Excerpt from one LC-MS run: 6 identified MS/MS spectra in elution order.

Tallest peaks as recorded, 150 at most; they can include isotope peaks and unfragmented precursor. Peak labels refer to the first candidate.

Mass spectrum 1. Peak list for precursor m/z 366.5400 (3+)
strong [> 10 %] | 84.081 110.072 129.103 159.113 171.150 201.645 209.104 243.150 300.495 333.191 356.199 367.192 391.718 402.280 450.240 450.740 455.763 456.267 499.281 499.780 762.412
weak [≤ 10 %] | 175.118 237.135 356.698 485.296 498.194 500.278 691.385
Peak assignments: y3 = 402.280; y3²⁺ = 201.645; y7 = 762.412; y8²⁺ = 450.240; y8³⁺ = 300.495; y1-H2O = 129.103; a2 = 171.150; imm K-NH3 = 84.081; imm H = 110.072; y8²⁺ iso1 = 450.740
Proposed sequence: VVHASSDVRK
Match probability: 90%

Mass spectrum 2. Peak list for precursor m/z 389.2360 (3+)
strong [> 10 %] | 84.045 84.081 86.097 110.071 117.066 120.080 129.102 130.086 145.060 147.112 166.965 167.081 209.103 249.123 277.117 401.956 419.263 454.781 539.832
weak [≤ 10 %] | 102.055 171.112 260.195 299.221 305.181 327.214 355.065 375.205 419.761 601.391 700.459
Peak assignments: y1 = 147.112; y2 = 260.195; y5 = 601.391; y6 = 700.459; y7²⁺ = 419.263; y8²⁺ = 454.781; y10²⁺ = 539.832; b2 = 145.060; y1-H2O = 129.102; y1-NH3 = 130.086; a2 = 117.066; internal GL = 171.112; internal AH = 209.103; imm E-H2O = 84.045; imm K-NH3 = 84.081; imm L/I = 86.097; imm E = 102.055; imm H = 110.071; y7²⁺ iso1 = 419.761
Proposed sequence: SGLAHVIEVLK
Match probability: 99%

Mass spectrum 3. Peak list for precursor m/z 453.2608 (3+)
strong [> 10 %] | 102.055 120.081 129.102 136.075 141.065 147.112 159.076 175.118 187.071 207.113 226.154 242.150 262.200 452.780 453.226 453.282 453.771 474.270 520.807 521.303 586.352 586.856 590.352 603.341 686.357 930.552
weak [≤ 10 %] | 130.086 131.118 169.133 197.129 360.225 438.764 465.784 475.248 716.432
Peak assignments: y1 = 147.112; y4 = 360.225; y5 = 475.248; y6 = 603.341; y7 = 716.432; y9 = 930.552; y9²⁺ = 465.784; y11²⁺ = 586.352; b2 = 187.071; y1-H2O = 129.102; y1-NH3 = 130.086; y10-H2O²⁺ = 520.807; y10-NH3²⁺ = 521.303; a2 = 159.076; internal LQ = 242.150; imm E = 102.055; y11²⁺ iso1 = 586.856
Proposed sequence: GELQTLIKDAAAK
Match probability: 99%

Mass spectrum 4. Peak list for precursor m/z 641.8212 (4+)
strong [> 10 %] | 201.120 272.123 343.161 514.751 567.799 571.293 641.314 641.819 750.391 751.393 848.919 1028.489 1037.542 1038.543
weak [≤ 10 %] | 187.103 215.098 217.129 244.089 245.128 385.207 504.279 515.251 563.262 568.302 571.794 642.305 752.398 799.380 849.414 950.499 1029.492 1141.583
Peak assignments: y5 = 563.262; y7 = 799.380; y10 = 1028.489; y10²⁺ = 514.751; y11 = 1141.583; y11²⁺ = 571.293; b3 = 272.123; b4 = 343.161; precursor⁴⁺ = 641.819; internal AVVD = 385.207; y10²⁺ iso1 = 515.251; y11²⁺ iso1 = 571.794; y10 iso1 = 1029.492
Proposed sequence: VDGAVVDKDFMFVLGATHVC[+57.0215]QAGK
Match probability: 90%

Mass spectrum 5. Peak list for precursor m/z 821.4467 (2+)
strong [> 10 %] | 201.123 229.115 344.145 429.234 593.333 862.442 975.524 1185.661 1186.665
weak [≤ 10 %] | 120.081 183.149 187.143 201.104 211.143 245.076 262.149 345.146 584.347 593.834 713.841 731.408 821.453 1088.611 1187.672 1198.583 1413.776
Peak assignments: y2 = 262.149; y6 = 731.408; y7 = 862.442; y8 = 975.524; y9 = 1088.611; y10 = 1185.661; y10²⁺ = 593.333; y12 = 1413.776; b2 = 229.115; b3 = 344.145; a2 = 201.123; internal IP-CO = 183.149; internal IP = 211.143; internal ED = 245.076; b3 iso1 = 345.146; y10²⁺ iso1 = 593.834; y10 iso1 = 1186.665; y10 iso2 = 1187.672
Proposed sequence: VEDIPLLMNELISR
Match probability: 99%

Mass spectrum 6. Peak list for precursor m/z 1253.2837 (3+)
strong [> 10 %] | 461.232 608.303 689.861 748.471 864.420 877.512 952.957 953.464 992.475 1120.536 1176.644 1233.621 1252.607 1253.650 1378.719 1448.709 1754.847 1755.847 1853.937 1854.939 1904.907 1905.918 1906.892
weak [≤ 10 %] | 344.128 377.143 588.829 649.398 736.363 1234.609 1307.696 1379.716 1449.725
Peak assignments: y4 = 461.232; y5 = 608.303; y6 = 736.363; y7 = 864.420; y8 = 992.475; y9 = 1120.536; y10 = 1233.621; y12 = 1448.709; y16 = 1904.907; y16²⁺ = 952.957; b6 = 649.398; b7 = 748.471; b8 = 877.512; b11 = 1176.644; b11²⁺ = 588.829; b12 = 1307.696; b13 = 1378.719; b13²⁺ = 689.861; b17 = 1754.847; b18 = 1853.937; internal PMD = 344.128; internal FGGD = 377.143; y16²⁺ iso1 = 953.464; b13 iso1 = 1379.716; b17 iso1 = 1755.847; b18 iso1 = 1854.939; y16 iso1 = 1905.918
Proposed sequence: VSLVHIVEPMAMAFGGDVPMDLSQLQQQQFDQAK
Match probability: 90%

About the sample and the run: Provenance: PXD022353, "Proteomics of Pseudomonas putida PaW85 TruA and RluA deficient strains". The sample is from Pseudomonas putida KT2440. Recorded for this sample: strain: PaW85 (KT2440 isogenic); material: whole cells; genotype: truA deletion; medium: M9 glucose + casamino acids; time: mid-log phase. Protease used: trypsin. For these measurements the instrument was LTQ Orbitrap XL.